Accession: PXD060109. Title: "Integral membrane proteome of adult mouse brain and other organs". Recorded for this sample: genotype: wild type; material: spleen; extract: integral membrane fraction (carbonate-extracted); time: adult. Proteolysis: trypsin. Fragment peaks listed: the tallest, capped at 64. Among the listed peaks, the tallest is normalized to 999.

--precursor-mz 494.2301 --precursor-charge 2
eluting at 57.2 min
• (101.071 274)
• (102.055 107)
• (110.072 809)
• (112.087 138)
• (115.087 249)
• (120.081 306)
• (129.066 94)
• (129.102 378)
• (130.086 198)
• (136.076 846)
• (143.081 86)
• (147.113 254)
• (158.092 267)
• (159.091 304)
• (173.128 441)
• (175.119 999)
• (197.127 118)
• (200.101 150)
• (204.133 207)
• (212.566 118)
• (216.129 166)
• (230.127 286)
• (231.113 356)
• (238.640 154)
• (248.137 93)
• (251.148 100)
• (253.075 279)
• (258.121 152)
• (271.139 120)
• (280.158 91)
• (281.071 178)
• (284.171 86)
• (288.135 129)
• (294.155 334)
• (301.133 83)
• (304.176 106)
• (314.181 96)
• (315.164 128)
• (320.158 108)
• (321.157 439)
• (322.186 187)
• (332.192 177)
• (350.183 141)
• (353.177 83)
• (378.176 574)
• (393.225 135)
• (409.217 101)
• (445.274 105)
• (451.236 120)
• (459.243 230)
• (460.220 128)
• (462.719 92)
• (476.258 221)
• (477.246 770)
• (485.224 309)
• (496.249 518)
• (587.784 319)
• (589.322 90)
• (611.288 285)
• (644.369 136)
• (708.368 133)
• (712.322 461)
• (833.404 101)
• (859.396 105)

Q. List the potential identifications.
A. QFTDSSFR
Posterior probability: 99%

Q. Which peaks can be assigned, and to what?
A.
ion	m/z
y1	175.119
y2	322.186
y3	409.217
y4	496.249
y6	712.322
y7	859.396
y1-NH3	158.092
y2-H2O	304.176
b2-H2O	258.121
a1	101.071
a2	248.137
parent-H2O++	485.224
imm(R-NH3)	112.087
imm(F)	120.081

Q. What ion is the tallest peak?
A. m/z 175.119 represents y1, namely the last residue (R), charge 1+.

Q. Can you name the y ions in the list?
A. y1, y2, y3, y4, y6 and y7.

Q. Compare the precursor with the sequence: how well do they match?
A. Calculation gives m/z 494.2302, hence an error of -0.1 ppm.